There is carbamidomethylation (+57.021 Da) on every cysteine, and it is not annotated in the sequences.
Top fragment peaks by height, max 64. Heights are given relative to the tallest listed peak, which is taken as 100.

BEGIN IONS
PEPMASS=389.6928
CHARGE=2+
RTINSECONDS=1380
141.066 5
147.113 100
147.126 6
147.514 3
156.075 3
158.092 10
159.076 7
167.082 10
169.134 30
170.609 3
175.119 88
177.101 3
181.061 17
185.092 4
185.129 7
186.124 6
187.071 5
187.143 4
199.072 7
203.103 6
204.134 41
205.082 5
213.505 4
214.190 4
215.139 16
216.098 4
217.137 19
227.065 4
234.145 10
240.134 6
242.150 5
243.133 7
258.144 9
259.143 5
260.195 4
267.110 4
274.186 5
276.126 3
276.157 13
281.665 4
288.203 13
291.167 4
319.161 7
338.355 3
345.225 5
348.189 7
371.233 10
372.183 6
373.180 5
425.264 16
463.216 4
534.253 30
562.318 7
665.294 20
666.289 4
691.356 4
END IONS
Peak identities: 147.113 y1 | 234.145 y2 | 348.189 y3 | 463.216 y4 | 534.253 y5 | 665.294 y6 | 217.137 a2
Hits: {"IMADNSK": "confident, 99%"}
Modifications: none
Molecular formula: C31H55N9O12S
Calculated monoisotopic mass: 777.3691 Da
Matched intensity: 30%
Backbone bonds with an ion: 6 of 6
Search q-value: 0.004

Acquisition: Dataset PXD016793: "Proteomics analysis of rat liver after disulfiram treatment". The sample material stems from Rattus norvegicus. The sample: strain: Sprague-Dawley; material: liver; treatment: disulfiram; dose: 100 mg/kg body weight; medium: standard diet; time: 12 weeks. The enzyme used for digestion was trypsin. Spectra were recorded on Q Exactive using HCD fragmentation.